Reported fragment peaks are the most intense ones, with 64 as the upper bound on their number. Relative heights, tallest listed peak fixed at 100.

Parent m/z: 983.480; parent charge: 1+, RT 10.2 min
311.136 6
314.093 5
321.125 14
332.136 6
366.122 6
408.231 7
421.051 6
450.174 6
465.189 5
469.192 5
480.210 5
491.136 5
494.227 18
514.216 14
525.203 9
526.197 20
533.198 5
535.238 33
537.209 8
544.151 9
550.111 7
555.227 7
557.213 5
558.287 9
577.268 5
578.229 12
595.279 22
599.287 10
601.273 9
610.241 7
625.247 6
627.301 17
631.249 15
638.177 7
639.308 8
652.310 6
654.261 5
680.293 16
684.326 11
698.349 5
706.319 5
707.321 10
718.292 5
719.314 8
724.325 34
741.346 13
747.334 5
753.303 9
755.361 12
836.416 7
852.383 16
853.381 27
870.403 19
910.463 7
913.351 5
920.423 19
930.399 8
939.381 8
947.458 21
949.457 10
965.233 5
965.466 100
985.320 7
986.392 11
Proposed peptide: EVAGHTEQL
Confidence in the match: 99%
Other possibilities: none found
Share of listed intensity explained: 33% | Cleavages seen: 7 of 8 | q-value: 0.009 | From protein: Keratin, type I cytoskeletal 19 (KRT19, P08727) | Protein positions: 281-289 | Protein's organism: Homo sapiens | Measured neutral mass: 982.473 Da | Residues whose order the peaks leave open: E1-V2
Annotation:
311.136 6 ?
314.093 5 ?
321.125 14 ?
332.136 6 ?
366.122 6 ?
408.231 7 ?
421.051 6 ?
450.174 6 ?
465.189 5 ?
469.192 5 ?
480.210 5 ?
491.136 5 ?
494.227 18 b5
514.216 14 ?
525.203 9 ?
526.197 20 ?
533.198 5 ?
535.238 33 ?
537.209 8 ?
544.151 9 ?
550.111 7 ?
555.227 7 ?
557.213 5 ?
558.287 9 ?
577.268 5 b6-H2O
578.229 12 ?
595.279 22 b6
599.287 10 ?
601.273 9 ?
610.241 7 ?
625.247 6 ?
627.301 17 y5
631.249 15 ?
638.177 7 ?
639.308 8 ?
652.310 6 ?
654.261 5 ?
680.293 16 ?
684.326 11 y6
698.349 5 ?
706.319 5 b7-H2O
707.321 10 ?
718.292 5 ?
719.314 8 ?
724.325 34 b7
741.346 13 ?
747.334 5 ?
753.303 9 ?
755.361 12 y7
836.416 7 y8-H2O
852.383 16 b8
853.381 27 ?
870.403 19 ?
910.463 7 ?
913.351 5 ?
920.423 19 ?
930.399 8 ?
939.381 8 ?
947.458 21 ?
949.457 10 ?
965.233 5 ?
965.466 100 p-H2O
985.320 7 ?
986.392 11 ?

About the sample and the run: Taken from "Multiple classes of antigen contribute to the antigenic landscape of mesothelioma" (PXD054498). Organism(s): Homo sapiens. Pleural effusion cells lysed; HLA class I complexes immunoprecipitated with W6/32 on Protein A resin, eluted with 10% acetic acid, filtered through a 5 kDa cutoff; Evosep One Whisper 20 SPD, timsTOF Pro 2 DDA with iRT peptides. Sample conditions: material: pleural effusion cells; clinical group: epithelioid malignant pleural mesothelioma; extract: HLA class I peptides (W6/32 immunoprecipitation). Enzyme: none (no digestion step). Mass spectrometer used: Bruker Daltonics timsTOF series.